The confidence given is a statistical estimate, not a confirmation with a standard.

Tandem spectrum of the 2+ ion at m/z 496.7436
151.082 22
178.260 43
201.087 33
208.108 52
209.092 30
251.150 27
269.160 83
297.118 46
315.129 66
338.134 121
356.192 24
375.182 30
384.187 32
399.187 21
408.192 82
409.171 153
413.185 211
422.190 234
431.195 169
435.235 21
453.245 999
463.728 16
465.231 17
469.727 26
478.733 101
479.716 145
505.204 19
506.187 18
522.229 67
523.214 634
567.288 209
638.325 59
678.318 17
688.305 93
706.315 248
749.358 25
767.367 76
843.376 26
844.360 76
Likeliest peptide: QPEANPSHL (0.99)
Molecular formula: C42H65N13O15; Calculated mass: 991.4723 Da; Precursor error: +0.3 ppm; Share of listed intensity explained: 81%; Backbone bonds with an ion: 7 of 8; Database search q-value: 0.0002; From protein: Palladin (PALLD, Q8WX93); Location: 1363-1371; Protein's organism: Homo sapiens; Order not fixed by the main ion series: Q1-P2
Matched peaks:
y2	269.160
y3	356.192
y4	453.245
y5	567.288
y6	638.325
y7	767.367
y7++	384.187
b8++	431.195
y2-H2O	251.150
y4-H2O	435.235
y7-H2O	749.358
y7-H2O++	375.182
b2-H2O	208.108
b2-NH3	209.092
b3-NH3	338.134
b4-NH3	409.171
b5-H2O	522.229
b5-NH3	523.214
b7-H2O	706.315
b8-H2O	843.376
b8-NH3	844.360
b8-H2O++	422.190
int EA	201.087
int EAN-H2O	297.118
int EAN	315.129

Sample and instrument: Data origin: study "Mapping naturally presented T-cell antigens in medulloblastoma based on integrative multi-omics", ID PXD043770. organism=Homo sapiens. Experimental condition: material: brain tumor tissue; clinical group: medulloblastoma; extract: HLA class I immunoprecipitation (W6/32). Protease treatment was omitted before the peptides were measured. Note that the data were acquired on Orbitrap Fusion Lumos with CID fragmentation.